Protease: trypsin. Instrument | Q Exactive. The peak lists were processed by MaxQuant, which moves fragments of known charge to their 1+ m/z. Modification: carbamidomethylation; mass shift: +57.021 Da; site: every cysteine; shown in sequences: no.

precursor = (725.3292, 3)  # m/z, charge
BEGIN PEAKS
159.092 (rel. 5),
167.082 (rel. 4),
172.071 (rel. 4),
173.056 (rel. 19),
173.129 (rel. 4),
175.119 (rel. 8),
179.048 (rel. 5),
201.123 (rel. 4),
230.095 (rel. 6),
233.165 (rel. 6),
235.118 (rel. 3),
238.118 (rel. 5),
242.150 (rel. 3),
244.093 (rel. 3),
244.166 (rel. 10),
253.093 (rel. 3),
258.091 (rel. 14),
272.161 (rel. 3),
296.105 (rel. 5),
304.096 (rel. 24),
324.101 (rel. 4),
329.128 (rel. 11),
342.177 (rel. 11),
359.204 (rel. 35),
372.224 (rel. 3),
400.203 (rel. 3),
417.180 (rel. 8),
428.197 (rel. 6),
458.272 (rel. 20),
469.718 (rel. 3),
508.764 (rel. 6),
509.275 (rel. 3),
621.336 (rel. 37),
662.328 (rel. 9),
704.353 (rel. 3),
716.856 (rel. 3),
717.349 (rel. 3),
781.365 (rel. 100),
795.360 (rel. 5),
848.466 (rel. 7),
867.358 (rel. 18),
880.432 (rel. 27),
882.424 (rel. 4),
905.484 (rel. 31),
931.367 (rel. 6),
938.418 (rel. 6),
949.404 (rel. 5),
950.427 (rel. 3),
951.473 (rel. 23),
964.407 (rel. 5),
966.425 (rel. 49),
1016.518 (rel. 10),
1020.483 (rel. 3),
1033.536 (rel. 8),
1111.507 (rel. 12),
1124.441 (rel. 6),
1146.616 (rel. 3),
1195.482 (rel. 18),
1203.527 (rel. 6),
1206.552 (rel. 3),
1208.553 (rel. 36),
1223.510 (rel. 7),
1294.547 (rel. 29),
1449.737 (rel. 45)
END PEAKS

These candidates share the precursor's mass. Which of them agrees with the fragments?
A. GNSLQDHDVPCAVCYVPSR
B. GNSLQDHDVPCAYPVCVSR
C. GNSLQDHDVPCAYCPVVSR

A, sequence GNSLQDHDVPCAVCYVPSR.

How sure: secure
Interpreted peaks: 172.071 [b2], 173.129 [int(SL-28)], 175.119 [y1], 201.123 [int(SL)], 230.095 [int(PC-28)], 242.150 [int(LQ)], 244.093 [int(QD)], 253.093 [int(DH)], 258.091 [int(PC)], 296.105 [int(CY-28)], 324.101 [int(CY)], 329.128 [int(PCA)], 342.177 [y3-17], 359.204 [y3], 428.197 [int(VPCA)], 458.272 [y4], 621.336 [y5], 781.365 [y6], 867.358 [b8], 880.432 [y7], 949.404 [b9-17], 951.473 [y8], 966.425 [b9], 1111.507 [y9], 1208.553 [y10], 1223.510 [b11], 1294.547 [b12]